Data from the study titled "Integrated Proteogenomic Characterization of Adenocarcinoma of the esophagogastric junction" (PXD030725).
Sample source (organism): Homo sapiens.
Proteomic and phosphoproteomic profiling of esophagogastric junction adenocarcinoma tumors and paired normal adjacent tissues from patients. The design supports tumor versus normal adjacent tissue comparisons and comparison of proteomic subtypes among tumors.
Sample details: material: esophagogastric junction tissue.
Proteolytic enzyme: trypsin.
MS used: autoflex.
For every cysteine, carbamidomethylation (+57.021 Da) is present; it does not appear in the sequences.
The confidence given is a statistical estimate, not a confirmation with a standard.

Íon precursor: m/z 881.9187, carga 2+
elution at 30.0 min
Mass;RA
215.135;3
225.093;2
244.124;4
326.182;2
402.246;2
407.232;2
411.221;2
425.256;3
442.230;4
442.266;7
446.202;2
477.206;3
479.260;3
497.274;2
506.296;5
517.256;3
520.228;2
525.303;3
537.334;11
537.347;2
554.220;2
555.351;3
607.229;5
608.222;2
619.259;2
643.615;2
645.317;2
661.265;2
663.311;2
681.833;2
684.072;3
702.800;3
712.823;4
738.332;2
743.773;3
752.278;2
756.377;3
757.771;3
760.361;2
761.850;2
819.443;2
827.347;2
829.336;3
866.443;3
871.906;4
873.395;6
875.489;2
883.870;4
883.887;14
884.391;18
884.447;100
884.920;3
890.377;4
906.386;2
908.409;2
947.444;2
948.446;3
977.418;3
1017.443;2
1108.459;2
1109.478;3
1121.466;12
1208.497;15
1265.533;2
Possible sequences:
1. GAIVTISSGSCCKPTPQ 90%
Mods: only the fixed ones; Formula: C72H123N21O26S2; Cleavages seen: 7 of 16; Organism: Homo sapiens; Measured neutral mass: 1761.823 Da; Peptide ends: one end was not made by the enzyme; Residues the ladder does not order: G1-T5, S8-G9, C11-K13, P14-T15, P16-Q17
Annotation: 442.230 y4, 442.266 b5, 537.334 b6-H2O, 555.351 b6, 760.361 b15++, 890.377 y7, 977.418 y8, 1121.466 y10, 1208.497 y11